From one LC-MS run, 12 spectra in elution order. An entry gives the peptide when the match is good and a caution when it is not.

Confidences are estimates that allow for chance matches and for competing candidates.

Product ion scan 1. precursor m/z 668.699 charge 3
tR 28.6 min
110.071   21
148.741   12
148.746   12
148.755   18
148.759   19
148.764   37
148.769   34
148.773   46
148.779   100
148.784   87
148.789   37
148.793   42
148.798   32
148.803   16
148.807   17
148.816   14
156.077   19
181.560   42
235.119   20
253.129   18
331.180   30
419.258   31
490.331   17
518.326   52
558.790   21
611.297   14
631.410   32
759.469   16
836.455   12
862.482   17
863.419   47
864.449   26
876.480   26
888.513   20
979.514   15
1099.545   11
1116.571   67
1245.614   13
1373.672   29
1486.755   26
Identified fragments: none made
Candidate sequences: unknown

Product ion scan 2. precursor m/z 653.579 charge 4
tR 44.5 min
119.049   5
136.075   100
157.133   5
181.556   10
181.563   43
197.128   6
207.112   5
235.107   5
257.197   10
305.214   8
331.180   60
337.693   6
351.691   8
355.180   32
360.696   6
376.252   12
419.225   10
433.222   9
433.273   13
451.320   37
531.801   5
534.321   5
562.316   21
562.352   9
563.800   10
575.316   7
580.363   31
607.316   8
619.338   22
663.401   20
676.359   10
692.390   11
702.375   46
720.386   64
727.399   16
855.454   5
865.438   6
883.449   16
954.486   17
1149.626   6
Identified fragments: y7²⁺ 563.800, y8²⁺ 607.316, b1 376.252, b2 433.273, b3 562.316, b4 619.338, b5 720.386, b6 883.449, b7 954.486, b5-H2O 702.375, b6-H2O 865.438, a3 534.321, a5 692.390, a6 855.454, int(YA-CO) 207.112, int(YA) 235.107, int(EK(tmtpro)) 562.352, imm. Y 136.075, whole tag 305.214
Candidate sequences:
1. (tmtpro)-AGEGTYALDSESC(cam)MEK(tmtpro)LAA: high
Molecular formula: C98[13C]14H181N23[15N]4O39S2 | Specificity: one end was not made by the enzyme

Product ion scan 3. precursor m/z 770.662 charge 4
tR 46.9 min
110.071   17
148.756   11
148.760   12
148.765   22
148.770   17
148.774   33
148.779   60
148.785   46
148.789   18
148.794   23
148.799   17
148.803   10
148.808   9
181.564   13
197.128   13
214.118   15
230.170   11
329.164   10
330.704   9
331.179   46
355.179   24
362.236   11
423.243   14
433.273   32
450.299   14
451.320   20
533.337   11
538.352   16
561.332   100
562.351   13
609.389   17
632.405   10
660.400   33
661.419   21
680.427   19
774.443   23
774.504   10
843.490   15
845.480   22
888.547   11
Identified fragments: b1 362.236, b2 433.273, b3 561.332, b4 660.400, b5 774.443, b6 845.480, a3 533.337, a4 632.405, imm. H 110.071
Candidate sequences:
1. (tmtpro)-GAQVNAVNQNGC(cam)TPLHYAASK(tmtpro)NR with an M+1 precursor: fairly high
Molecular formula: C118[13C]14H214N38[15N]4O40S

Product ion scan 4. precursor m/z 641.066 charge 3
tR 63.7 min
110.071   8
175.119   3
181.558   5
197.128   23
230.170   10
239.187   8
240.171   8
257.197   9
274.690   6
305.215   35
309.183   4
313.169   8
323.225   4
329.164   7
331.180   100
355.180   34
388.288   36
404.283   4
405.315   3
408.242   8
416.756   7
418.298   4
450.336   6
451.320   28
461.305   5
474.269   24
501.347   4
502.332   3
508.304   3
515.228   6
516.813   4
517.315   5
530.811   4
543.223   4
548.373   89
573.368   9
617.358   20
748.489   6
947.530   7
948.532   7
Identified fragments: y1 451.320, y2 548.373, y2²⁺ 274.690, y4 748.489, b9 947.530, b9²⁺ 474.269, b10²⁺ 530.811, b8-H2O²⁺ 408.242, imm. H 110.071, whole tag 305.215, b9+i 948.532
Candidate sequences:
1. ALLVGEHLNIIVTPK(tmtpro): medium

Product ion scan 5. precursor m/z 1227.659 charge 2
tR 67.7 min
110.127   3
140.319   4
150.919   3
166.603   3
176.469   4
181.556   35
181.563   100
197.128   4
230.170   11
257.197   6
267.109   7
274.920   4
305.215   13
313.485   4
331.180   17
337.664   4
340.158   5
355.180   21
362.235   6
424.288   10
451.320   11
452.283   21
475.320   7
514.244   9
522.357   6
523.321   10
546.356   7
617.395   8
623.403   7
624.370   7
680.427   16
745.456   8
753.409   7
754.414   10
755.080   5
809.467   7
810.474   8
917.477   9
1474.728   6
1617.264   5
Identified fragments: y1 451.320, y2 522.357, y4 680.427, y5 809.467, b1 452.283, b2 523.321, a1 424.288, whole tag 305.215, y5+i 810.474
Candidate sequences:
1. (tmtpro)-FAQQITGMRFC(cam)EASAK(tmtpro) with an M+1 precursor: fairly high
Molecular formula: C95[13C]14H175N25[15N]4O30S2

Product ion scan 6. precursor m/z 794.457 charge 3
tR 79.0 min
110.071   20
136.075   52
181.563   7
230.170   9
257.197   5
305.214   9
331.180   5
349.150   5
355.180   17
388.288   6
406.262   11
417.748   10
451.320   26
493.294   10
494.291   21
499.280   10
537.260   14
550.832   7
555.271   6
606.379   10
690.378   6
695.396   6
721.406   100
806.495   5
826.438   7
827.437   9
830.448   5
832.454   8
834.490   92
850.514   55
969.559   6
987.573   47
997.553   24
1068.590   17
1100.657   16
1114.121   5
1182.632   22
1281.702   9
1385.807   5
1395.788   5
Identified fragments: y1 451.320, y7 1182.632, y8 1281.702, b6 987.573, b6²⁺ 494.291, b7 1100.657, b7²⁺ 550.832, b6-H2O 969.559, imm. Y 136.075, whole tag 305.214
Candidate sequences:
1. (tmtpro)-PRLGQMIVDYENPLK(tmtpro): medium

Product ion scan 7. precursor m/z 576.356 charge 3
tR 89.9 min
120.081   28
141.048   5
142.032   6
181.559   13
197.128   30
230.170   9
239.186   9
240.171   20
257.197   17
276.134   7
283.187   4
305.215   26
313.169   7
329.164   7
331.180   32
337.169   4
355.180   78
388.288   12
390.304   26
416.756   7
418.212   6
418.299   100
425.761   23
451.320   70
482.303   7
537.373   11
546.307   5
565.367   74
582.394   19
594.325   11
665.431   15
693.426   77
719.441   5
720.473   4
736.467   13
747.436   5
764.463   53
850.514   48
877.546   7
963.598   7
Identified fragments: y1 451.320, y2²⁺ 283.187, y3 693.426, y5 877.546, b1 418.299, b2 565.367, b4 850.514, b4²⁺ 425.761, b4-H2O²⁺ 416.756, a1 390.304, a2 537.373, imm. F 120.081, whole tag 305.215
Candidate sequences:
1. (tmtpro)-LFQ(deam)RALQNK(tmtpro): fairly high
Molecular formula: C66[13C]14H133N17[15N]4O20

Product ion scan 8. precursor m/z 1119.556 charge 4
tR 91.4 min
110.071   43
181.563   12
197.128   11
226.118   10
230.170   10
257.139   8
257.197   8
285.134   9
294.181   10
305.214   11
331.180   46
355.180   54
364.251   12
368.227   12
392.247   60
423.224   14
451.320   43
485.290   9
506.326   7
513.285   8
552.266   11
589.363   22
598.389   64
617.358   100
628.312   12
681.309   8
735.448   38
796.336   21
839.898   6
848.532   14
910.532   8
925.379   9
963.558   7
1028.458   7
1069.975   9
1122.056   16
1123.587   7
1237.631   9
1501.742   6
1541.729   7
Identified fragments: y1 451.320, y2 598.389, y3 735.448, y3²⁺ 368.227, y4 848.532, y5 963.558, y6 1123.587, y7 1237.631, y9 1501.742, b9-H2O²⁺ 617.358, int(PQ) 226.118, int(HF-CO) 257.139, int(HF) 285.134, imm. H 110.071, whole tag 305.214
Candidate sequences:
1. (tmtpro)-RGRSPQPPAEEDEDDFDDTLVAIDTYNC(cam)DLHFK(tmtpro) with an M+1 precursor: fairly high
Molecular formula: C181[13C]14H295N47[15N]4O67S

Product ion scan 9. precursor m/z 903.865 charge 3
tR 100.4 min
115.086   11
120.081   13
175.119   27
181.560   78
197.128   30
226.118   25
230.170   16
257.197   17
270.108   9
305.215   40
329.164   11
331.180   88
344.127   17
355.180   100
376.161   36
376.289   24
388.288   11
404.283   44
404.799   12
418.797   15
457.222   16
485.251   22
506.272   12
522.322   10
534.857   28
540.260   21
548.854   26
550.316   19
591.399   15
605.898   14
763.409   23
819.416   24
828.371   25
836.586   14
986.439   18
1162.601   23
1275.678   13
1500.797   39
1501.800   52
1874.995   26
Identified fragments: b1 404.283, b2 836.586, b2²⁺ 418.797, b4²⁺ 548.854, a1 376.289, imm. F 120.081, whole tag 305.215
Candidate sequences:
1. (tmtpro)-VK(tmtpro)PYLPMIIAPLFRELNS: very low

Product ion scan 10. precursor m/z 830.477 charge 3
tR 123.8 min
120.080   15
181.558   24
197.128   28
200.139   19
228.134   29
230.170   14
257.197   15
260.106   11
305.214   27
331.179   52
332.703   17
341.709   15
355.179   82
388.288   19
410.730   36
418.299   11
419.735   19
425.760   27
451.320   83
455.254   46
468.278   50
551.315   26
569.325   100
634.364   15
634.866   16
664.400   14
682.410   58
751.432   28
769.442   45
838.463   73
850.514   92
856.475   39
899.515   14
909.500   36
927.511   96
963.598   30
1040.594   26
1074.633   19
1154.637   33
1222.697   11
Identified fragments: y1 451.320, y4 850.514, y4²⁺ 425.760, b1 418.299, b4 838.463, b5 909.500, y10-NH3²⁺ 899.515, whole tag 305.214
Candidate sequences:
1. (tmtpro)-LQEYAK(tmtpro)NPSVNWK(tmtpro): fairly high
Molecular formula: C96[13C]21H184N22[15N]6O30 | Specificity: one end was not made by the enzyme

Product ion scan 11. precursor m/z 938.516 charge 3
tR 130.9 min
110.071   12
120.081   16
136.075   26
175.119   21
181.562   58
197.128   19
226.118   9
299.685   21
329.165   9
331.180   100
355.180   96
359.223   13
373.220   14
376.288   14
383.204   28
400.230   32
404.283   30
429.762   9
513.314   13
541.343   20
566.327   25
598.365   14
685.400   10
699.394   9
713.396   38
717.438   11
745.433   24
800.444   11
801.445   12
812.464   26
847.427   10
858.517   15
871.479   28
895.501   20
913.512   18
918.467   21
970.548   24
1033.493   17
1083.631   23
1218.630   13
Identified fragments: y1 175.119, y9 913.512, y11 1083.631, b1 404.283, b2 541.343, y9-H2O 895.501, a1 376.288, imm. H 110.071, imm. F 120.081
Candidate sequences:
1. (tmtpro)-VHLQC(cam)RNLQEFLGGLSPGVLDR with an M+1 precursor: fairly high
Molecular formula: C117[13C]7H203N35[15N]2O35S

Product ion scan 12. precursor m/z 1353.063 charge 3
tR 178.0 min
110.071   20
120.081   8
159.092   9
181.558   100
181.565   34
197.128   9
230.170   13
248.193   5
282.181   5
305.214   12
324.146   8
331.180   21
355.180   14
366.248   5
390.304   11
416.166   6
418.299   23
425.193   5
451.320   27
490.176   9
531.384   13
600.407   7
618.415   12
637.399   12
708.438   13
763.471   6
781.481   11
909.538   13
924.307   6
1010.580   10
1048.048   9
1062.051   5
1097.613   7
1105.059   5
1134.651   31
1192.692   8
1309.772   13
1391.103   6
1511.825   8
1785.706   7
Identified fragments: y1 451.320, y2 637.399, y3 708.438, y7 1134.651, b1 418.299, b2 531.384, b3 618.415, b4 781.481, b5 909.538, b6 1010.580, b7 1097.613, b9 1309.772, b11 1511.825, b3-H2O 600.407, b4-H2O 763.471, b8-H2O 1192.692, a1 390.304, int(WH) 324.146, int(TWH) 425.193, imm. H 110.071, imm. W 159.092, whole tag 305.214
Candidate sequences:
1. (tmtpro)-LLSYQTSLVSDGETWHVMGISSLLPSLEAWK(tmtpro) with an M+1 precursor: fairly high
Molecular formula: C173[13C]14H293N39[15N]4O54S

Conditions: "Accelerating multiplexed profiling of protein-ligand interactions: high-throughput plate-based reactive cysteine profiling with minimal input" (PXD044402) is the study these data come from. Derived from Homo sapiens. The study develops a plate-based, low-input, 18-plex TMT reactive cysteine profiling platform and uses it to screen electrophile libraries and covalent drugs for cysteine engagement in native human cell proteomes. Compound-treated lysates are labelled with a desthiobiotin iodoacetamide probe, multiplexed with TMT, enriched on streptavidin and analysed by LC-MS/MS. Sample conditions: strain: HEK293T; material: cell lysate; extract: DBIA-labelled cysteine peptides, streptavidin enrichment. The peptides result from digestion with trypsin. Mass spectrometer: Orbitrap Eclipse. Fragmentation method: HCD.